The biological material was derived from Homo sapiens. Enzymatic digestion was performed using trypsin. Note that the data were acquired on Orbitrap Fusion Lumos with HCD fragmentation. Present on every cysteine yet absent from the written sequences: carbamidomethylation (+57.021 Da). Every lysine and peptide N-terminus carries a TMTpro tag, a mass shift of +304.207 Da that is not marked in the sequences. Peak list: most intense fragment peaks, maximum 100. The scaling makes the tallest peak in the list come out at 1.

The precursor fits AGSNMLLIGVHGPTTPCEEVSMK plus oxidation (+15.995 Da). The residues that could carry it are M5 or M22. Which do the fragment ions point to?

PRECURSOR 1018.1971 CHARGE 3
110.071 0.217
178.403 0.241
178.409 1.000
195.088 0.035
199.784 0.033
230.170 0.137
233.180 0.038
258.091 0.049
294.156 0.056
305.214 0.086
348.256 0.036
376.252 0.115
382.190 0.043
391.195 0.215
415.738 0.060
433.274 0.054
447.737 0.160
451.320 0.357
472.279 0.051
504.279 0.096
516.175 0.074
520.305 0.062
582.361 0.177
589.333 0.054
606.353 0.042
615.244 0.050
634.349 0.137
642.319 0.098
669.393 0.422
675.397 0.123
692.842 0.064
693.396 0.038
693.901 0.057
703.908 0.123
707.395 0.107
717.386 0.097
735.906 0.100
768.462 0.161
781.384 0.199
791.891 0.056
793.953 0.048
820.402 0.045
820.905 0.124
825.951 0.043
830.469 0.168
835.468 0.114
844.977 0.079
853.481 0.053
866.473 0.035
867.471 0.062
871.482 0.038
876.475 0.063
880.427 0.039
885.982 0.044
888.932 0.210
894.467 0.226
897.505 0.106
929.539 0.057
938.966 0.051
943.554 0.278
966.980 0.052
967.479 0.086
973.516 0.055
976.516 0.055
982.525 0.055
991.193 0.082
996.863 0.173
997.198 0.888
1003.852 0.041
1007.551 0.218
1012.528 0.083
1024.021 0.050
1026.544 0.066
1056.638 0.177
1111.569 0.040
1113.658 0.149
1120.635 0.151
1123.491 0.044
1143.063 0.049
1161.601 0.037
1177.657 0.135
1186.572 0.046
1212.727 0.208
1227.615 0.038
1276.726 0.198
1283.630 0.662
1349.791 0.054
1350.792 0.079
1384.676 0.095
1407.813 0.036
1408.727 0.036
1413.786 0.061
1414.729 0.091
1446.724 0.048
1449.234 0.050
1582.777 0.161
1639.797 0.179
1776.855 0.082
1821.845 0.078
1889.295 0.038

There is a fit between y3 at 669.393, b6 at 894.467 and y8 at 1283.630 and M5, and none between y3 at 669.393, b6 at 894.467 and y8 at 1283.630 and M22. With the modification at M5, the peptide reads AGSNM[+15.9949]LLIGVHGPTTPCEEVSMK.

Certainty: 99%
Interpreted peaks: 451.320: y1, 582.361: y2, 669.393: y3, 768.462: y4, 897.505: y5, 1026.544: y6, 1186.572: y7, 1283.630: y8, 642.319: y8^2, 1384.676: y9, 692.842: y9^2, 1582.777: y11, 791.891: y11^2, 1639.797: y12, 820.402: y12^2, 1776.855: y13, 888.932: y13^2, 966.980: y15^2, 376.252: b1, 433.274: b2, 520.305: b3, 634.349: b4, 781.384: b5, 894.467: b6, 1007.551: b7, 1120.635: b8, 1177.657: b9, 1276.726: b10, 1413.786: b11, 707.395: b11^2, 735.906: b12^2, 1143.063: b19^2, 880.427: y13-17^2, 717.386: b5-64, 830.469: b6-64, 943.554: b7-64, 1056.638: b8-64, 1113.658: b9-64, 1212.727: b10-64, 1349.791: b11-64, 825.951: b14-18^2, 876.475: b15-18^2, 348.256: a1, 606.353: a4, 866.473: a6, 996.863: p-64^3, 1012.528: p-17^3, 195.088: int. HG, 258.091: int. PC, 294.156: int. GVH, 516.175: int. PCEE, 615.244: int. PCEEV, 110.071: Imm-H, 305.214: tag ion, 967.479: y15^2 13C, 1350.792: b11-64 13C